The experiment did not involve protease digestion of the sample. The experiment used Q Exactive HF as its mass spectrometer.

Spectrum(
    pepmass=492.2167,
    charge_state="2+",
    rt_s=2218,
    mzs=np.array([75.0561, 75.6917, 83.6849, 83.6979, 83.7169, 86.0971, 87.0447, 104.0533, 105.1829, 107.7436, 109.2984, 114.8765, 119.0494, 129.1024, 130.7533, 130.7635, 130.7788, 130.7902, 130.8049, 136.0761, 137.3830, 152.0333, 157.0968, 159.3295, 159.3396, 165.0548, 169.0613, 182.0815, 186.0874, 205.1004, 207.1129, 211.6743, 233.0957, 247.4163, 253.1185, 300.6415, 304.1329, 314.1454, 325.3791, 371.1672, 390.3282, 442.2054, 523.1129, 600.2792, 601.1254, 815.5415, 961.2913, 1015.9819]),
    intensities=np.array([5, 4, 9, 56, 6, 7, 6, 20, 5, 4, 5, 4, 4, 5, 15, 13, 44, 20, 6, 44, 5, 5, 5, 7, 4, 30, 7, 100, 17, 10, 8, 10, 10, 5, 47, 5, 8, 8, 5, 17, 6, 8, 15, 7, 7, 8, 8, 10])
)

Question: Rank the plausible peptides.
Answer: GQNAQTMAY (0.99)

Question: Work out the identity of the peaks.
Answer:
  104.0533 Imm-M
  136.0761 Imm-Y
  169.0613 b(2)-NH3
  182.0815 y(1)
  186.0874 b(2)
  253.1185 y(2)
  304.1329 internal-TMA
  314.1454 internal-QNA
  371.1672 b(4)
  442.2054 internal-QNAQ
  600.2792 b(6)

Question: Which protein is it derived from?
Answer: Cold shock domain-containing protein E1 (CSDE1, O75534), residues 660 to 668.

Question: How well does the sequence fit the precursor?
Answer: Theoretical m/z 492.2162; mass error +1.0 ppm.

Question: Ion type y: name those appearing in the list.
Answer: y1 and y2.